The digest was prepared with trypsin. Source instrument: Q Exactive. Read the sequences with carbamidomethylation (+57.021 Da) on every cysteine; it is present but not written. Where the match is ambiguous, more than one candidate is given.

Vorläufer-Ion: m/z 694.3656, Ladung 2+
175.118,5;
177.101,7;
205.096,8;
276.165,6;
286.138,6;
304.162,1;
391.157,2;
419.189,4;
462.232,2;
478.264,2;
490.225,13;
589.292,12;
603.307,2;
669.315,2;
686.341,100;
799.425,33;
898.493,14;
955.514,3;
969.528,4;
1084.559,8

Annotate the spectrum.
175.118 (y1), 276.165 (y2), 686.341 (y6), 898.493 (y8), 969.528 (y9), 1084.559 (y10), 205.096 (b2), 304.162 (b3), 419.189 (b4), 490.225 (b5), 589.292 (b6), 799.425 (b8), 669.315 (y6-17), 177.101 (a2), 462.232 (a5), 286.138 (int. VDA)

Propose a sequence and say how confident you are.
GFVDAVIPPSETR
Probability: 0.99
Lower-ranked matches: -

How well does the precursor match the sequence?
Compared with the calculated m/z (694.3644), the error amounts to +1.7 ppm.

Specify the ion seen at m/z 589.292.
It is b6 at m/z 589.292: the first 6 residues (GFVDAV), charge 1+.

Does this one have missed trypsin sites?
Count: 0.